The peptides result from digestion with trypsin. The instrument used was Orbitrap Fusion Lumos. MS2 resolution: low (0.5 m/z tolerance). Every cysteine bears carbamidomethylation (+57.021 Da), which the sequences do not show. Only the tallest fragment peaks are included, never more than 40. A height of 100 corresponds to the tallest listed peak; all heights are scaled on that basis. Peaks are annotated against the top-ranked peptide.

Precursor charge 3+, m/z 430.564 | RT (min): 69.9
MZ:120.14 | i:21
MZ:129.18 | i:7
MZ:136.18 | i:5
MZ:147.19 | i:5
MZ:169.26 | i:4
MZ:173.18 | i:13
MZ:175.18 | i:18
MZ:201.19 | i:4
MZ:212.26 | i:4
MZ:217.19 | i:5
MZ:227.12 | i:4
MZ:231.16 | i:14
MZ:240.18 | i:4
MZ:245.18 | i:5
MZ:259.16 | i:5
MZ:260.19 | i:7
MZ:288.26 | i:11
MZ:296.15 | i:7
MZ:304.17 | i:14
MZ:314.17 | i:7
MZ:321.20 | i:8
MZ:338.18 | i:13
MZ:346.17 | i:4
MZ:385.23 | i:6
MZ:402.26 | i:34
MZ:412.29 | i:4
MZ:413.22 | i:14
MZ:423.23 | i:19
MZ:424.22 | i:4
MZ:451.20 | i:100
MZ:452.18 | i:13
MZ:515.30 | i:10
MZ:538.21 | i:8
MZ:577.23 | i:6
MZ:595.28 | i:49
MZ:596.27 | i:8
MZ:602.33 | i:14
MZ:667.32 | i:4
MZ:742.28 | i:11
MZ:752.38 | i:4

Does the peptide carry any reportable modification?
No, there is none to report.

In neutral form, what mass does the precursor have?
It comes to 1288.670 Da, via (m/z − 1.00728) × 3.

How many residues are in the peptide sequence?
10 residues long.

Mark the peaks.
m/z 451.20: y3 or b3
m/z 595.28: y5
m/z 120.14: immonium F
m/z 423.23: a3
m/z 175.18: y1
m/z 304.17: b2
m/z 338.18: y2
m/z 742.28: y6
m/z 538.21: y4
m/z 596.27: y5 13C
m/z 321.20: y2-NH3
m/z 577.23: y5-H2O
m/z 136.18: immonium Y
m/z 752.38: b6

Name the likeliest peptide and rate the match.
RFFPFGSLYR
Assignment confidence: confident

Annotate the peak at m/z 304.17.
Identity of m/z 304.17: b2 - the first 2 residues (RF), charge 1+.

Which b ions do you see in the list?
b2 and b6.

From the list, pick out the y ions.
y1, y2, y4, y5 and y6.

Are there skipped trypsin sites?
1, after R1.